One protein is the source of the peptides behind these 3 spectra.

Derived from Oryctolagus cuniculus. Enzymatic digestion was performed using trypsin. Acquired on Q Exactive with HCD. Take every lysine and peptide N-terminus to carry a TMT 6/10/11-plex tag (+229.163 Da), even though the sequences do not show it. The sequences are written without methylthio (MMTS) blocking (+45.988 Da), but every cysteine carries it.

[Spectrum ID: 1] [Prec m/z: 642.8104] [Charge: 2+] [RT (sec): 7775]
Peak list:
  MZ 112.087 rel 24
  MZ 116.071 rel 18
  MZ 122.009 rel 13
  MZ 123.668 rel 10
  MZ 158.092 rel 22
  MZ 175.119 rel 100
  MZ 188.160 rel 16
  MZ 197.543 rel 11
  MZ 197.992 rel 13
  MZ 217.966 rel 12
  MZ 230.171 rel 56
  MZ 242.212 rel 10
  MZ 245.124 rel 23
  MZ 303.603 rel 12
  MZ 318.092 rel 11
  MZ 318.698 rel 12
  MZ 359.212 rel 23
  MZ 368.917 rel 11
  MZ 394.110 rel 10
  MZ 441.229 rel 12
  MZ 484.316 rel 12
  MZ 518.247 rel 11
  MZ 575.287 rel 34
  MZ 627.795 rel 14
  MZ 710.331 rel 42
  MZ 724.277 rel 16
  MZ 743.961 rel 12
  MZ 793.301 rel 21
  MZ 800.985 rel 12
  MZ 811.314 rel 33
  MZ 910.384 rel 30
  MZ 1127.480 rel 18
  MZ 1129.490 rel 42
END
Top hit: ETDCSVLSR
How sure: 0.99
Identified fragments:
175.119,y1
230.171,intact tag
710.331,y6
575.287,b3
811.314,b5
910.384,b6
112.087,imm(R-NH3)
245.124,y2-NH3
359.212,b1
158.092,y1-NH3
793.301,b5-H2O
724.277,b4

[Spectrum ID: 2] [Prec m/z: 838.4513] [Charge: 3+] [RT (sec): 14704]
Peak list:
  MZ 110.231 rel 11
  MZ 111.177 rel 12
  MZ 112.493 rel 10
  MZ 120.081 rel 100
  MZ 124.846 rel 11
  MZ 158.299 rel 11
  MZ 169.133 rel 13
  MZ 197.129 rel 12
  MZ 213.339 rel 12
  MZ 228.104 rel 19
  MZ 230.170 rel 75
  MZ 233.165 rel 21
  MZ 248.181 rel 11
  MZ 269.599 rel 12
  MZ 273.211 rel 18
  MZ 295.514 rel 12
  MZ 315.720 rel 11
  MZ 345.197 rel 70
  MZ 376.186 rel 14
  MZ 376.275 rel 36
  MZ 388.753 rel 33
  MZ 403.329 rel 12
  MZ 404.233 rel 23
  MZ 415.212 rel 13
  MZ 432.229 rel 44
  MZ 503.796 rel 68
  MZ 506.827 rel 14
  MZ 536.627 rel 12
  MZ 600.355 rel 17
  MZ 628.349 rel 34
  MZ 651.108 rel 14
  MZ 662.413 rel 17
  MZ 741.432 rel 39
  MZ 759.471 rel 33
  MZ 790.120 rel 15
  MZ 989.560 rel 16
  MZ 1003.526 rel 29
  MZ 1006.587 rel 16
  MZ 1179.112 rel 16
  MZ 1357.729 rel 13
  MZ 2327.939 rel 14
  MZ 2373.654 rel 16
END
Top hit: DSPVLFDFIEDTEPFRK
How sure: 0.99
Identified fragments:
120.081,imm(F)
230.170,intact tag
345.197,b1
503.796,y6^2
432.229,b2
741.432,b5
376.275,y1
628.349,b4
759.471,y4-NH3
388.753,y4^2
1003.526,b7
404.233,a2
662.413,y3-NH3
600.355,a4
1006.587,y6
989.560,y6-NH3
376.186,int LFD
169.133,int PV-CO
197.129,int PV

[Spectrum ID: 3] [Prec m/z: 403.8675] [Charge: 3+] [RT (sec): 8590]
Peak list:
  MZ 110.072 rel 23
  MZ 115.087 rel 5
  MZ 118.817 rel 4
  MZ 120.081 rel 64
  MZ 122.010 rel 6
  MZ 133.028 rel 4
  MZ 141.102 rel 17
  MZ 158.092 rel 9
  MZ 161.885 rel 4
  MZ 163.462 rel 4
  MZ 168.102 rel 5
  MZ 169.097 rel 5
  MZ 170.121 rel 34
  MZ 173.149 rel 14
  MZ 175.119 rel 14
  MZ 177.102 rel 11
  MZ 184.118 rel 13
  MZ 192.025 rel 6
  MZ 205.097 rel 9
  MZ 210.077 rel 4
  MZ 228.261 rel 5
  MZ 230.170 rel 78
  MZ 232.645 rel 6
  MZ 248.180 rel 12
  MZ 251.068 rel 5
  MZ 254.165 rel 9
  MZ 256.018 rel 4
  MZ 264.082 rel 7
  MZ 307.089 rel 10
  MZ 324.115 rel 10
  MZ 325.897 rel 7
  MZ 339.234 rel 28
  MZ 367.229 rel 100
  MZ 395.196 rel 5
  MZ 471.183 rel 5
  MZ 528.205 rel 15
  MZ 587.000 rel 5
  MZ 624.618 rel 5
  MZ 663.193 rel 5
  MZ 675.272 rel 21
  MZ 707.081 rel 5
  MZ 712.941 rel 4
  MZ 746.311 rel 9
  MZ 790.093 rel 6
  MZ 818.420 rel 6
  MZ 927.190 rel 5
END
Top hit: HPAFGFCR
How sure: 0.99
Identified fragments:
367.229,b1
230.170,intact tag
120.081,imm(F)
339.234,a1
110.072,imm(H)
675.272,y5
141.102,int PA-CO
528.205,y4
175.119,y1
184.118,b1^2
177.102,int FG-CO
307.089,y2-NH3
324.115,y2
158.092,y1-NH3
205.097,int FG
746.311,y6
232.645,b2^2
169.097,int PA
471.183,y3

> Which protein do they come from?
Histidine-rich glycoprotein (HRG, Q28640).

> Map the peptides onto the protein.
ETDCSVLSR (65-73), DSPVLFDFIEDTEPFRK (130-146), HPAFGFCR (201-208).

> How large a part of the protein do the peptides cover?
Covered residues: 34/526 (6%).